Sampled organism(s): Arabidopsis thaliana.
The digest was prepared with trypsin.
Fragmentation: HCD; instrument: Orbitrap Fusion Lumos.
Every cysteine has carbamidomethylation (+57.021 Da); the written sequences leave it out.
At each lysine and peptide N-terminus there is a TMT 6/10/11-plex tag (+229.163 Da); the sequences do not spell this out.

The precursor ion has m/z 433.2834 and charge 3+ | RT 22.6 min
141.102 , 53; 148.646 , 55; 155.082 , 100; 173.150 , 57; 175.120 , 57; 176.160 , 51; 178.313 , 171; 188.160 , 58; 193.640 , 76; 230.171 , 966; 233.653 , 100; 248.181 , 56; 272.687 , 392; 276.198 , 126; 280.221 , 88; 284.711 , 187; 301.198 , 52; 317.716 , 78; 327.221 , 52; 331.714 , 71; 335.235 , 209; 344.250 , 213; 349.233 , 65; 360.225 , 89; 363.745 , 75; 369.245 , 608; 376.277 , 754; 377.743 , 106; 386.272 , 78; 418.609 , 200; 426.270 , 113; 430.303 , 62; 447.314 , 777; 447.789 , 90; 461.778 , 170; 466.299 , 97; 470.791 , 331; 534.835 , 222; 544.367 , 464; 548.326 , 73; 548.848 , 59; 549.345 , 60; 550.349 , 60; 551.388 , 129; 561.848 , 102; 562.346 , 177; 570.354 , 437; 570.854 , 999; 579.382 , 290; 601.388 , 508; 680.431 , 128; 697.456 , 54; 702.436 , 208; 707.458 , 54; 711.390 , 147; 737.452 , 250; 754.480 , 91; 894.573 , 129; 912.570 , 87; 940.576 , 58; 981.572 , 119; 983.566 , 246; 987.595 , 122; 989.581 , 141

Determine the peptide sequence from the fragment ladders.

Neutral mass 1296.828 Da (precursor m/z 433.2834, 3+).

For the y series, read from the C-terminus and start from water plus a proton (19.018):
y1 376.277: +357.259 = K(+229.16)
y2 447.314: +71.037 = A
y3 544.367: +97.053 = P
y4 601.388: +57.021 = G
y5 702.436: +101.048 = T
y7 912.570: +210.134 = maybe L/I + P; order not shown
How far from the last y ion to MH+? 385.27 = R with the terminal +229.16

b series (read from the N-terminus; start 1.007, a proton):
b1 386.272: +385.265 = R with the terminal +229.16
b(n) 697.456: +311.184 = a gap of unknown composition
b(n) 754.480: +57.024 = G
What is left from the last b ion to MH+ less water: 525.35 = a gap of unknown composition

Partial sequence: R<gap 210.134>TGPAK.

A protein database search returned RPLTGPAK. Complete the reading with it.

PL accounts for the 210.134 gap (calc. 210.137).
The peptide's calculated mass is 1296.828 Da.

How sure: confident, 99%
Assignments:
- tag ion, 230.171
- y2+, 447.314
- y1+, 376.277
- y4+, 601.388
- y3+, 544.367
- y3++, 272.687
- b3-NH3+, 579.382
- b5-NH3+, 737.452
- y5+, 702.436
- b4-NH3+, 680.431
- b6++, 426.270
- b5++, 377.743
- b2-NH3++, 233.653
- b2-NH3+, 466.299
- b5+, 754.480
- y7-H2O++, 447.789
- y7+, 912.570
- b1+, 386.272
- b1++, 193.640
- b4++, 349.233
- b4+, 697.456
- y4++, 301.198